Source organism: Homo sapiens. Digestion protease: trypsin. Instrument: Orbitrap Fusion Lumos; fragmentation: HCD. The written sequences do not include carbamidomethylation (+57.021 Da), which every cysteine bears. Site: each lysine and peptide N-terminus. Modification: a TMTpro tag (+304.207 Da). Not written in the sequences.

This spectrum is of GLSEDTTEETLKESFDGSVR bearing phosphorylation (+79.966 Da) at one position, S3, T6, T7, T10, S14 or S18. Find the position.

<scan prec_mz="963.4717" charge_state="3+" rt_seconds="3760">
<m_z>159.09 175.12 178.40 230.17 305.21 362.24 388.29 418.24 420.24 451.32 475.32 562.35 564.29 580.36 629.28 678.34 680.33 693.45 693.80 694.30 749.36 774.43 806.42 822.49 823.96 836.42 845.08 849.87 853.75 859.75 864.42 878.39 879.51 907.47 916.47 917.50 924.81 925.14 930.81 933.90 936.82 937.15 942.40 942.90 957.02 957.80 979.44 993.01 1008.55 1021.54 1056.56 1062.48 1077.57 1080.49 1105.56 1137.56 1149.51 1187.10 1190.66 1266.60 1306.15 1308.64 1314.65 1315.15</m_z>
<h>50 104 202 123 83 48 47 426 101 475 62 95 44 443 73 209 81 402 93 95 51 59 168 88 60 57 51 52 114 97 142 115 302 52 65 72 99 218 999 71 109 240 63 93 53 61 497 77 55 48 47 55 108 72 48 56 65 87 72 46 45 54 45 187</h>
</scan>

The site is S14, and the peptide is written GLSEDTTEETLKES[Phospho]FDGSVR. Evidence: b12++ at 957.02 and b13++ at 1021.54. Fits S14. Does not fit T10. y4 at 418.24 and y6 at 680.33 can be matched with the modification on S14, but not with it on S18. Compatible with b12++ at 957.02, b13++ at 1021.54 and b8 at 1137.56: S14. Not compatible: T7.

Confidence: 99%
Marked peaks: 175.12 y1, 418.24 y4, 680.33 y6, 362.24 b1, 475.32 b2, 562.35 b3, 806.42 b5, 907.47 b6, 1137.56 b8, 1266.60 b9, 957.02 b12++, 1021.54 b13++, 749.36 y7-H3PO4, 878.39 y8-H3PO4, 993.01 y15-H3PO4++, 1187.10 b16-H3PO4++, 930.81 parent-H3PO4+++, 957.80 parent-NH3+++, 305.21 tag ion